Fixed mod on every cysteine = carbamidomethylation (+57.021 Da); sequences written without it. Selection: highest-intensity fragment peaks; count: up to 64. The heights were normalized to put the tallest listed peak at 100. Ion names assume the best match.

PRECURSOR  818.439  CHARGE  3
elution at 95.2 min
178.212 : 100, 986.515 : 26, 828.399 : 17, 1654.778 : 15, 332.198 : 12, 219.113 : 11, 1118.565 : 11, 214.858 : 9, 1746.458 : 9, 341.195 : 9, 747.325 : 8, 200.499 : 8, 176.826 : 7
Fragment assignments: y7 = 986.52 | y13 = 1654.78 | b2 +AF = 219.11 | b3 +L = 332.20
Best match: AFLVGIVVPDPEVMPSWAQK[GG]R (tentative)
Precursor neutral mass: 2452.295 Da

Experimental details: The origin of the sample is Homo sapiens. Conditions of this sample: strain: HEK293T; material: cells; genotype: mysterin ATPase mutant (K2426A/K2775A) overexpression; extract: K-ε-GG ubiquitin remnant peptide enrichment. Digestion protease: trypsin. The instrument was Orbitrap Fusion Lumos, and the fragmentation method was HCD.